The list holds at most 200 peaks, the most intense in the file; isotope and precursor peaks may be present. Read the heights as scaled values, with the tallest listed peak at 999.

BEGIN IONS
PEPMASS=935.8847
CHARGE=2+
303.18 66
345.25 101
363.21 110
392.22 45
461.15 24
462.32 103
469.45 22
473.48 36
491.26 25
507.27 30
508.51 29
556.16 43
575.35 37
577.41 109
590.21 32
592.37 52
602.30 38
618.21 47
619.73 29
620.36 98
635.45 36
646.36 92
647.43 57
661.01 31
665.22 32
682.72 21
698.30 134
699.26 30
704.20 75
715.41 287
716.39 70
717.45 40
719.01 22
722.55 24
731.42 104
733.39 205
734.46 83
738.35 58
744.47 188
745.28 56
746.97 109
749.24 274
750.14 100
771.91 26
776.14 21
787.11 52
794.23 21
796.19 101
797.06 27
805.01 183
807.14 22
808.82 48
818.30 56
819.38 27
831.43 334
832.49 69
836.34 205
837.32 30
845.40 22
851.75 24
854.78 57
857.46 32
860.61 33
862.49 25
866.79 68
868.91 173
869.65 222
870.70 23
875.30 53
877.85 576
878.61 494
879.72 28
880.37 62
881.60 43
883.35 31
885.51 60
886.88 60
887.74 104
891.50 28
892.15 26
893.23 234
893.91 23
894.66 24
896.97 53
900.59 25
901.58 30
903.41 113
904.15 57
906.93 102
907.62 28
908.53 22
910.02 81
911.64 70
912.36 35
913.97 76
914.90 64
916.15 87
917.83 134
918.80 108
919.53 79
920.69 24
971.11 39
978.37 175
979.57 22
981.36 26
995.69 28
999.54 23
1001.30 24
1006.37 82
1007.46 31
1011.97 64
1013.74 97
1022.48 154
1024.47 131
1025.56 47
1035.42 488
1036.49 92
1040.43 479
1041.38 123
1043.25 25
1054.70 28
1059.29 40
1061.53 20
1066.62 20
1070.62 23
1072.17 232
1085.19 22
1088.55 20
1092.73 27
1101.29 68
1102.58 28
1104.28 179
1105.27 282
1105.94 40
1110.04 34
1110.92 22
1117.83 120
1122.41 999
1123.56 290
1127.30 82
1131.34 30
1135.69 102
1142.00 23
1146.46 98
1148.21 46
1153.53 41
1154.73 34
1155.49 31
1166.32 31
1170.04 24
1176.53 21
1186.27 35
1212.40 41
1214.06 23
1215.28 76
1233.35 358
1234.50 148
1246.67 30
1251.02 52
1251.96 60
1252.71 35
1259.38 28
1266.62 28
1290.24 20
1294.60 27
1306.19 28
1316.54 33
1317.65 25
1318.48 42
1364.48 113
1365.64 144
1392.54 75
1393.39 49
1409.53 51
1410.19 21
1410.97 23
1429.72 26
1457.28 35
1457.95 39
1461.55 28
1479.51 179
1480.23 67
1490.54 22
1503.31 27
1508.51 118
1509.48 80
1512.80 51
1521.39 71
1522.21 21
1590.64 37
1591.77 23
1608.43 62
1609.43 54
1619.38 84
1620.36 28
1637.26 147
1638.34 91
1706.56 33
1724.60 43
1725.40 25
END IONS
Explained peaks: y3 +ESK = 363.21; y4 +V = 462.32; y7 +SS[+79.9663]D = 831.43; y8 +F = 978.37; y9 +G = 1035.42; y10 +S = 1122.41; y12 +LE = 1364.48; y13 +D = 1479.51; y14++ +E = 805.01; b3 +YVE = 392.22; b4 +D = 507.27; b5 +L = 620.36; b6 +E = 749.24; b7 +S = 836.34; b8 +G = 893.23; b9 +F = 1040.43; b12 +SS[+79.9663]D = 1409.53; b13 +V = 1508.51; b15 +ES = 1724.60; y6-H3PO4 = 646.36; y7-H3PO4 = 733.39; y8-H3PO4 = 880.37; y10-H3PO4 = 1024.47; y11-H3PO4 = 1153.53; y12-H3PO4 = 1266.62; y13-H2O = 1461.55; y14-H2O = 1590.64; b5-H2O = 602.30; b7-H2O = 818.30; b9-H2O = 1022.48; b13-H2O = 1490.54; y11-H3PO4++ or y5 = 577.41; y13-H2O++ or b6-H2O = 731.42; y7-H3PO4 isotope = 734.46; b6 isotope = 750.14; b7-H2O isotope = 819.38; y7 isotope = 832.49; b7 isotope = 837.32; y8 isotope = 979.57; y10-H3PO4 isotope = 1025.56; y9 isotope = 1036.49; b9 isotope = 1041.38; y10 isotope = 1123.56; y11-H3PO4 isotope = 1154.73; b13 isotope = 1509.48; y14-H2O isotope = 1591.77
Peptide: YVEDLESGFSS[+79.9663]DVESK
Match probability: 90%
Alternative assignments: YVEDLESGFS[+79.9663]SDVESK 5%
Positional isomers that this scan does not fully resolve.
PTMs: phosphorylation on S11; Elemental formula: C77H116N17O35P; Calculated monoisotopic mass: 1869.7557 Da; Error: -0.5 ppm; Matched intensity: 39%; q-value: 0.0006; Residues the ladder does not order: Y1-V2, S10-D12, E14-S15

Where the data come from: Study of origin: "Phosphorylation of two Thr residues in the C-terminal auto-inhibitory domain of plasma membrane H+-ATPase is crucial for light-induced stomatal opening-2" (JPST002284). Sample organism: Arabidopsis thaliana. Conditions of this sample: material: guard cell protoplasts; extract: phosphopeptide enrichment (HAMMOC titania). Proteolysis was carried out with trypsin. MS used: LTQ Orbitrap. MS2 resolution: low (0.5 m/z tolerance).